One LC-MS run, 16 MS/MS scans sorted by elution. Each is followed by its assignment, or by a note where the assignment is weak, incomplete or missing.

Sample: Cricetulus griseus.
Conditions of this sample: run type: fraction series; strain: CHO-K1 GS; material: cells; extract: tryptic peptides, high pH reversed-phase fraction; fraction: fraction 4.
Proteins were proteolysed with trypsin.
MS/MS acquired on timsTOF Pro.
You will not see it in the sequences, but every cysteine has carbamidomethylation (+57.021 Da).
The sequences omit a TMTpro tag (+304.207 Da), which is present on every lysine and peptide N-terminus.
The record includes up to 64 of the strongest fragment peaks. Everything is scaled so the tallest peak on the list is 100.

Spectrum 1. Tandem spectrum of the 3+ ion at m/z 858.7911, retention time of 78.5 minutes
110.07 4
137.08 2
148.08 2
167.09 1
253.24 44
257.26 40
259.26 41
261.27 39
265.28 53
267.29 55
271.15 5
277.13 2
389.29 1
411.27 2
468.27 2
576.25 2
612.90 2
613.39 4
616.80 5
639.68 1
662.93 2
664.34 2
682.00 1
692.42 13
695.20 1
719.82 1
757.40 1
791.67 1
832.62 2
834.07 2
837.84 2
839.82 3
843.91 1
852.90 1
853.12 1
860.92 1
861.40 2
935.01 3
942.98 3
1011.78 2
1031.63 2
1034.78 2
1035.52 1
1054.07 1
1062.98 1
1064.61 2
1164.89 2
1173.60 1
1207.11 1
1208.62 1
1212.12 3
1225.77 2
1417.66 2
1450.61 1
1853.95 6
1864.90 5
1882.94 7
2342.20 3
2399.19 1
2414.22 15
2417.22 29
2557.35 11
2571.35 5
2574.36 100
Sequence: YCCNNYAVTKPSGK
Probability: 80%
Identified fragments: [(692.42, "y4"), (1225.77, "y6"), (613.39, "y6^2"), (662.93, "y7^2"), (468.27, "b1"), (1882.94, "b10"), (853.12, "prec-NH3^3"), (2574.36, "prec")]

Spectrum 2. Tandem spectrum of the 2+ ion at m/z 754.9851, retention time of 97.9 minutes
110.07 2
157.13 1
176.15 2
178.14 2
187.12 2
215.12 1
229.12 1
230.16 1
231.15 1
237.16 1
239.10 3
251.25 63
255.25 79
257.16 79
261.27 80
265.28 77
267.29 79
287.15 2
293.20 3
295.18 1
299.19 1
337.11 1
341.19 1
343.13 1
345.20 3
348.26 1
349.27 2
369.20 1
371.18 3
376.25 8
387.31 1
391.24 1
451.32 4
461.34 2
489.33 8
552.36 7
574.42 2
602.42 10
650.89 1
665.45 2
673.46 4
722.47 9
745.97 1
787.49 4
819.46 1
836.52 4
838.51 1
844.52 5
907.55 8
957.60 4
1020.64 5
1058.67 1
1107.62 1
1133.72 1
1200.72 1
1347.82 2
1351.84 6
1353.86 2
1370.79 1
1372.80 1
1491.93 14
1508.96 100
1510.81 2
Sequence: AIIANGITK
Probability: 90%
Precursor error: -1.8 ppm; Order not shown by the fragments: none
Identified fragments: [(451.32, "y1"), (552.36, "y2"), (665.45, "y3"), (722.47, "y4"), (836.52, "y5"), (907.55, "y6"), (1020.64, "y7"), (1133.72, "y8"), (376.25, "b1"), (489.33, "b2"), (602.42, "b3"), (673.46, "b4"), (787.49, "b5"), (844.52, "b6"), (957.60, "b7"), (348.26, "a1"), (461.34, "a2"), (574.42, "a3"), (1508.96, "prec")]

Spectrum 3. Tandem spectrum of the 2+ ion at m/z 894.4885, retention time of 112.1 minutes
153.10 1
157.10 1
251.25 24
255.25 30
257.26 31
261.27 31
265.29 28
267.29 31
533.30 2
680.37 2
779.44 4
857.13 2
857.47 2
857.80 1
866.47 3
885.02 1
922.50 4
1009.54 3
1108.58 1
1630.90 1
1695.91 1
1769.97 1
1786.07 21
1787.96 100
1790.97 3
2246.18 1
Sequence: PMFVSPCVDK
Probability: 85%
Precursor error: +1.0 ppm; Order not shown by the fragments: P1-M2, P6-K10
Identified fragments: [(922.50, "y5"), (1009.54, "y6"), (1108.58, "y7"), (533.30, "b2"), (680.37, "b3"), (779.44, "b4"), (866.47, "b5"), (1787.96, "prec")]

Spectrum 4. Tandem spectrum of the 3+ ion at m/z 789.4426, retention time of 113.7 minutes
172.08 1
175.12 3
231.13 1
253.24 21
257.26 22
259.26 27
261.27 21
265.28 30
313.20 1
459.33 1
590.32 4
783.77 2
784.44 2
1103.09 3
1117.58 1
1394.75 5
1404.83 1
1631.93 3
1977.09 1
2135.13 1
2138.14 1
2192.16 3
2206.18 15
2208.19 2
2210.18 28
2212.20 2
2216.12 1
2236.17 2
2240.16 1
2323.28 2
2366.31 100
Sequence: GGGNPIGDKLNIMTAGSR
Probability: 70%
Identified fragments: [(175.12, "y1"), (590.32, "b4"), (1404.83, "b9"), (1631.93, "b11"), (1977.09, "b14"), (2192.16, "b17"), (783.77, "prec-NH3^3"), (2366.31, "prec")]

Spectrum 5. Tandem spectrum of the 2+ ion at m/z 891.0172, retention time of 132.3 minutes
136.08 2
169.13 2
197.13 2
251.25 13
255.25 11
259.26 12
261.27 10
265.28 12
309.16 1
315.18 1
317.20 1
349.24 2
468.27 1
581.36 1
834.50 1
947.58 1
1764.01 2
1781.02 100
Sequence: YIGPVLVSVNPYR
Probability: 85%
Precursor error: -0.5 ppm; Order not shown by the fragments: G3-V5, V7-R13
Identified fragments: [(468.27, "b1"), (581.36, "b2"), (834.50, "b5"), (947.58, "b6"), (1781.02, "prec"), (136.08, "immonium Y")]

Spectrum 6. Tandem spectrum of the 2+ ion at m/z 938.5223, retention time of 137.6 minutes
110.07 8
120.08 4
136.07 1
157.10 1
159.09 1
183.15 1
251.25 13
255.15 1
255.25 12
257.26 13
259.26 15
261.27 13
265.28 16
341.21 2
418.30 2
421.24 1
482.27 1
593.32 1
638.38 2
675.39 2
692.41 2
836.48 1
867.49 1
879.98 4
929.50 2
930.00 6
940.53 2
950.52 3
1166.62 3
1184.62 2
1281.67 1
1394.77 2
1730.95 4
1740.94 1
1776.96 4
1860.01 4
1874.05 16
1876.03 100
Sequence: LYGPTNFSPIINHV
Probability: 95%
Precursor error: +4.5 ppm; Source protein: Copine-3 (Cpne3, G3I9G3); Protein positions: 391-404; Order not shown by the fragments: Y2-G3, P4-T5, F7-S8, I11-N12
Identified fragments: [(255.15, "y2"), (482.27, "y4"), (692.41, "y6"), (418.30, "b1"), (638.38, "b3"), (836.48, "b5"), (950.52, "b6"), (1184.62, "b8"), (1281.67, "b9"), (1394.77, "b10"), (879.98, "b13^2"), (675.39, "y6-NH3"), (1166.62, "b8-H2O"), (1740.94, "b13-H2O"), (929.50, "prec-H2O^2"), (930.00, "prec-NH3^2"), (1876.03, "prec"), (110.07, "immonium H"), (120.08, "immonium F"), (136.07, "immonium Y")]

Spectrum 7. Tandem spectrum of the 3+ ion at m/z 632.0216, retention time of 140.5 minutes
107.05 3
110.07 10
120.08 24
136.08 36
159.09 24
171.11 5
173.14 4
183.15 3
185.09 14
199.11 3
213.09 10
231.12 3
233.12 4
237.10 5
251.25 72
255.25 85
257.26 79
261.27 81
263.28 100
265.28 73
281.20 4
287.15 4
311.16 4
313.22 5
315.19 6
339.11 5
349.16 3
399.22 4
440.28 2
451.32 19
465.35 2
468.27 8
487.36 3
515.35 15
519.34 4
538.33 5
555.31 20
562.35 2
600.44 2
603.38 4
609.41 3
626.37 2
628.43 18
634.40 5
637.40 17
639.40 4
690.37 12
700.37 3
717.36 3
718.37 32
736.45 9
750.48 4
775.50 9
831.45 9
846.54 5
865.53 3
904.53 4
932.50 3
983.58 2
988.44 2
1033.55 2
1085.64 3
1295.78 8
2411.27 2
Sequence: YSYLTPDLWK
Probability: 99%
Precursor error: -5.5 ppm; Order not shown by the fragments: P6-D7
Identified fragments: [(451.32, "y1"), (637.40, "y2"), (750.48, "y3"), (468.27, "b1"), (555.31, "b2"), (718.37, "b3"), (831.45, "b4"), (932.50, "b5"), (700.37, "b3-H2O"), (440.28, "a1"), (690.37, "a3"), (136.08, "immonium Y"), (159.09, "immonium W")]

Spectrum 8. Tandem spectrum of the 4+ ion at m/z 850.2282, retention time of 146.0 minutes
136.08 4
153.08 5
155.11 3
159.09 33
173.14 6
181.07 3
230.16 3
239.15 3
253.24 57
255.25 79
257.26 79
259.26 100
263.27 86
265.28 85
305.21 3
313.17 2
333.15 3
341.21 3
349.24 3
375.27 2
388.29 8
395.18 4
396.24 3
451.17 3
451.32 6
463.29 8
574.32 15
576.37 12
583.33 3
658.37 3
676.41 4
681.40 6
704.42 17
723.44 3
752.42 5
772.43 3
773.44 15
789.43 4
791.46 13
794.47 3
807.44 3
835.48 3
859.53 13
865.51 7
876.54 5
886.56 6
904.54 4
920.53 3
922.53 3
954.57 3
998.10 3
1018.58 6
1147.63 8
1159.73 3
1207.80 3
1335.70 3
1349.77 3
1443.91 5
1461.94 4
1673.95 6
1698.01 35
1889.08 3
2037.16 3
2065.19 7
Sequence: SALQSINEWASQTTDGKLPEVT[-18.0106]K
Probability: 65%
Also possible: SALQSINEWASQTTDGKLPE[-18.0106]VTK (prob. 20%)
Identified fragments (top candidate): [(451.32, "y1"), (859.53, "y5"), (1461.94, "y8"), (2065.19, "y14"), (752.42, "y22^4"), (463.29, "b2"), (576.37, "b3"), (704.42, "b4"), (791.46, "b5"), (904.54, "b6"), (1018.58, "b7"), (1147.63, "b8"), (1443.91, "y8-H2O"), (1889.08, "y12-H2O"), (773.44, "b5-H2O"), (876.54, "a6"), (159.09, "immonium W"), (305.21, "tag ion")]

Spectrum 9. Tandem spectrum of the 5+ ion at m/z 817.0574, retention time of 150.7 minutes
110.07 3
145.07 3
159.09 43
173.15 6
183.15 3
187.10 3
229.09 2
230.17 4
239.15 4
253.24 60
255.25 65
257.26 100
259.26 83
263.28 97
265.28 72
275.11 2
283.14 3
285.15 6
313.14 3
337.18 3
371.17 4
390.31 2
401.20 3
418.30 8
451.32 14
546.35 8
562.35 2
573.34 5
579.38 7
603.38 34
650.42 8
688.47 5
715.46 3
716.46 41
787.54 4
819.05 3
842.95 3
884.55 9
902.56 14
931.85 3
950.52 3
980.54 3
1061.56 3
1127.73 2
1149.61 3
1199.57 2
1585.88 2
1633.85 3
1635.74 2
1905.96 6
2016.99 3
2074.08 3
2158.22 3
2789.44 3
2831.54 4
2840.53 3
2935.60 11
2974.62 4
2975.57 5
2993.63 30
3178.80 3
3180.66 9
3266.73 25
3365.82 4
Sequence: IQVTVGENMLMGLASATGVYLAALPMPGGIQIAGK via the M+1 peak
Probability: 45%
Identified fragments: [(451.32, "y1"), (579.38, "y3"), (2935.60, "y27"), (418.30, "b1"), (546.35, "b2"), (902.56, "b6"), (562.35, "y3-NH3"), (884.55, "b6-H2O")]

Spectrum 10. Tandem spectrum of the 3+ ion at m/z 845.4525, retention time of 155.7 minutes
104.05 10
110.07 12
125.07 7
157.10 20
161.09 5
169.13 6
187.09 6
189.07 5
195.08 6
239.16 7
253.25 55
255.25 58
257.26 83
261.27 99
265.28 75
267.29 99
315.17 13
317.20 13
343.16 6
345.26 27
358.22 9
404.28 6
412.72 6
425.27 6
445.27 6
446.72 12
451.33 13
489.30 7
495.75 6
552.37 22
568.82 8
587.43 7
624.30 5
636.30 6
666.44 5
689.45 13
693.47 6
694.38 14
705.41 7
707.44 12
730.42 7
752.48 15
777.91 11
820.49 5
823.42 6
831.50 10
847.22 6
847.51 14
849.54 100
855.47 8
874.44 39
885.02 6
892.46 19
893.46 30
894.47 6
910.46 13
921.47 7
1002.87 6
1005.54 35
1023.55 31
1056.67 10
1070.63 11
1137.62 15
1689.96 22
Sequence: ACSVTSLLMGETMPSITK
Probability: 90%
Precursor error: -3.7 ppm; Source protein: Methylmalonate-semialdehyde/malonate-semialdehyde dehydrogenase [acylating], mitochondrial (Aldh6a1, A0A8C2N1P2); Protein positions: 149-166; Order not shown by the fragments: A1-T5, L8-M13, S15-I16, T17-K18
Identified fragments: [(552.37, "y2"), (752.48, "y4"), (849.54, "y5"), (425.27, "y5^2"), (823.42, "b5"), (910.46, "b6"), (1023.55, "b7"), (892.46, "b6-H2O"), (1005.54, "b7-H2O"), (104.05, "immonium M")]

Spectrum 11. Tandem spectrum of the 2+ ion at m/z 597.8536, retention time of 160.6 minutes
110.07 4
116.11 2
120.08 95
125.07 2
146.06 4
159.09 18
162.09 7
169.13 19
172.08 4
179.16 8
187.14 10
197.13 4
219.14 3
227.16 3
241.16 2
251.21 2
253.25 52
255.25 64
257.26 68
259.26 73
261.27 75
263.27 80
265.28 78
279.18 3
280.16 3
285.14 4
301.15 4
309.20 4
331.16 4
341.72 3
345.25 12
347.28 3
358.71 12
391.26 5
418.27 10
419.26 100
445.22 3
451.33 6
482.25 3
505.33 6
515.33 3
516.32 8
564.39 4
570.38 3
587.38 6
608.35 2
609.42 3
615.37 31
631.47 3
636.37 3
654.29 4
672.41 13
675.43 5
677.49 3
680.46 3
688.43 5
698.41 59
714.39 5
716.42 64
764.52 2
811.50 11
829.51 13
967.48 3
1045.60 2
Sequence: NPVTIFSL
Probability: 98%
Precursor error: -4.5 ppm; Order not shown by the fragments: S7-L8
Identified fragments: [(219.14, "y2"), (419.26, "b1"), (516.32, "b2"), (615.37, "b3"), (716.42, "b4"), (829.51, "b5"), (698.41, "b4-H2O"), (811.50, "b5-H2O"), (1045.60, "b7-H2O"), (391.26, "a1"), (587.38, "a3"), (688.43, "a4"), (120.08, "immonium F")]

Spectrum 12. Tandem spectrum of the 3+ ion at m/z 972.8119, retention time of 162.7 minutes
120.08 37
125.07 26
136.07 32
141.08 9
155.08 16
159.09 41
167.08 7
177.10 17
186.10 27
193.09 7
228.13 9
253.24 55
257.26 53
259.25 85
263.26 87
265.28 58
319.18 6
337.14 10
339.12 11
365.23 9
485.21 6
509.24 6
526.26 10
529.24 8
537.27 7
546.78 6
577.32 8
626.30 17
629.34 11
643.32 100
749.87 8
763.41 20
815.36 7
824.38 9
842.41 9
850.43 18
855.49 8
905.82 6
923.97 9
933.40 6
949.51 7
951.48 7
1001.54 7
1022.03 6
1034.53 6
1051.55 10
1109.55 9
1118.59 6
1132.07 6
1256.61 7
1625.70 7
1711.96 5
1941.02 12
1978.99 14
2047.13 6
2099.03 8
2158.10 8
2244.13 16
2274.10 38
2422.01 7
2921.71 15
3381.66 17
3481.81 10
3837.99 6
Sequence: ASNWSTTGFGQGQGYTINVPWNQV
Probability: 90%
Precursor error: -0.8 ppm; Order not shown by the fragments: A1-N3, T7-G8, G10-V19, P20-V24
Identified fragments: [(643.32, "y5"), (577.32, "b3"), (763.41, "b4"), (850.43, "b5"), (951.48, "b6"), (1109.55, "b8"), (1256.61, "b9"), (2274.10, "b19"), (228.13, "y2-H2O"), (529.24, "y4-NH3"), (626.30, "y5-NH3"), (1034.53, "b7-H2O"), (120.08, "immonium F"), (136.07, "immonium Y"), (159.09, "immonium W")]

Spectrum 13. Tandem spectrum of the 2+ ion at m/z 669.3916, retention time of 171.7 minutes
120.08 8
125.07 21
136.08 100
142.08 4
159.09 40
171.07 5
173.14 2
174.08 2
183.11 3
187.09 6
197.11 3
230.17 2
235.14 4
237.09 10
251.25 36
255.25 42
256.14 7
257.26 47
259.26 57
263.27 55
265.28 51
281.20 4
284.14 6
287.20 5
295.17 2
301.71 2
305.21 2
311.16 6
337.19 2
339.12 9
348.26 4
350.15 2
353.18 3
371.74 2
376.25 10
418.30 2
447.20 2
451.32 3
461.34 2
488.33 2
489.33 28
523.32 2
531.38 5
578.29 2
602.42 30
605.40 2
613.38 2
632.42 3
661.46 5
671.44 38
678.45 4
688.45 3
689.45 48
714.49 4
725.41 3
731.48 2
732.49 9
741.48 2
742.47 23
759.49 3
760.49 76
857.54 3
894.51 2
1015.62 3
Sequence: AILSAPWYL
Probability: 90%
Also possible: ALLSAPWYL (prob. 5%)
Precursor error: -2.2 ppm; Order not shown by the fragments: Y8-L9
Identified fragments (top candidate): [(295.17, "y2"), (376.25, "b1"), (489.33, "b2"), (602.42, "b3"), (689.45, "b4"), (760.49, "b5"), (857.54, "b6"), (671.44, "b4-H2O"), (742.47, "b5-H2O"), (461.34, "a2"), (661.46, "a4"), (732.49, "a5"), (256.14, "int PW-CO"), (284.14, "int PW"), (350.15, "int WY"), (447.20, "int PWY"), (136.08, "immonium Y"), (159.09, "immonium W"), (305.21, "tag ion")]

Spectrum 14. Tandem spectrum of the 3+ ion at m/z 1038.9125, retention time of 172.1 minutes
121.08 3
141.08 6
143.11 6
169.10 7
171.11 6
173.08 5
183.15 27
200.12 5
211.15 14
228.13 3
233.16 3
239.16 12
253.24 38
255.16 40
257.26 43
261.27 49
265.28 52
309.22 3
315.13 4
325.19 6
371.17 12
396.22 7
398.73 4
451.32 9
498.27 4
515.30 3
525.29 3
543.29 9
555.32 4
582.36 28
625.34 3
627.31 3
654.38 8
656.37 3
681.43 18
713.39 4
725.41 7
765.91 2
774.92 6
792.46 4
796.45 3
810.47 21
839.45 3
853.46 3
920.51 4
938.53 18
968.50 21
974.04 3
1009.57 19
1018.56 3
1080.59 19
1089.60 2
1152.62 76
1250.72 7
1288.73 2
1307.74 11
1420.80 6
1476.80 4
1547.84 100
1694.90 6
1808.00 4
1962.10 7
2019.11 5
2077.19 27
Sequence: SYVAAGDLAPINAFIGGLAAQEVMK
Probability: 99%
Precursor error: +2.4 ppm; Source protein: Ubiquitin-like modifier-activating enzyme 1 (Uba1, G3IBG3); Protein positions: 387-411; Order not shown by the fragments: S1-Y2, G6-D7, L8-A9, P10-N12, G17-L18
Identified fragments: [(451.32, "y1"), (582.36, "y2"), (681.43, "y3"), (810.47, "y4"), (938.53, "y5"), (1009.57, "y6"), (1080.59, "y7"), (1250.72, "y9"), (1307.74, "y10"), (1420.80, "y11"), (555.32, "b2"), (654.38, "b3"), (725.41, "b4"), (796.45, "b5"), (968.50, "b7"), (1152.62, "b9"), (1476.80, "b12"), (1547.84, "b13"), (1694.90, "b14"), (1808.00, "b15"), (792.46, "y4-H2O"), (920.51, "y5-H2O"), (169.10, "int AP"), (171.11, "int VA"), (183.15, "int PI-CO"), (211.15, "int PI"), (228.13, "int IN"), (315.13, "int AAGD"), (325.19, "int PIN"), (396.22, "int APIN"), (543.29, "int PINAF")]

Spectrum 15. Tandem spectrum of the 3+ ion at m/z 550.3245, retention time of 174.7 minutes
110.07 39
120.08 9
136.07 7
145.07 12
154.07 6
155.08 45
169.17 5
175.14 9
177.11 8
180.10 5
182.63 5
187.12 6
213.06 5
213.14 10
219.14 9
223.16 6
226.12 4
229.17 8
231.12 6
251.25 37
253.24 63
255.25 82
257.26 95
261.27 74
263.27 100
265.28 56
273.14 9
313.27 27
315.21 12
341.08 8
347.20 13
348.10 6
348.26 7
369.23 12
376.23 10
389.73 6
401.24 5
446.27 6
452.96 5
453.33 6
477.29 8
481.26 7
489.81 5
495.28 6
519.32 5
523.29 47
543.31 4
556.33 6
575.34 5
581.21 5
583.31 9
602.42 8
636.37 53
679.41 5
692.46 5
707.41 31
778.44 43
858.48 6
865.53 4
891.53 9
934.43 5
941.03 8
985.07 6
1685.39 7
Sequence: SMLAALIAAQATAL
Probability: 70%
Identified fragments: [(376.23, "y12^3"), (523.29, "b2"), (636.37, "b3"), (707.41, "b4"), (778.44, "b5"), (891.53, "b6"), (679.41, "a4")]

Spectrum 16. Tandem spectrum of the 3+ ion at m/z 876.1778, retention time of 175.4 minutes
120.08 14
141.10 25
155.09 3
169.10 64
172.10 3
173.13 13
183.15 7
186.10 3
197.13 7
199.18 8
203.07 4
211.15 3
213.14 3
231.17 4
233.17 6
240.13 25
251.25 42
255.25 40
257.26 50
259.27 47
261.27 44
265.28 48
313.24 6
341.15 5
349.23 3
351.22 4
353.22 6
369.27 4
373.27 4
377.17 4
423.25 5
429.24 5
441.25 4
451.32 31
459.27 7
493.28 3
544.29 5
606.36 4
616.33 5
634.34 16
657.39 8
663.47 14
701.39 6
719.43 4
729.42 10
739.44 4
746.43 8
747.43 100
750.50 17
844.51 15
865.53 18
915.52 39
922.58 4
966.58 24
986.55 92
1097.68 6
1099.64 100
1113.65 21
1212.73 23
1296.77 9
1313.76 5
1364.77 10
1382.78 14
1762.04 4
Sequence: GNGTLPAAILTSLFTDSLVK
Probability: 99%
Precursor error: -4.7 ppm; Order not shown by the fragments: G1-T4, P6-A7, S12-L13, L18-V19
Identified fragments: [(451.32, "y1"), (663.47, "y3"), (750.50, "y4"), (865.53, "y5"), (966.58, "y6"), (1113.65, "y7"), (657.39, "y9^2"), (634.34, "b4"), (747.43, "b5"), (915.52, "b7"), (986.55, "b8"), (1099.64, "b9"), (1212.73, "b10"), (1313.76, "b11"), (616.33, "b4-H2O"), (729.42, "b5-H2O"), (1382.78, "b12-H2O"), (141.10, "int PA-CO"), (169.10, "int PA"), (240.13, "int PAA"), (353.22, "int LPAA"), (120.08, "immonium F")]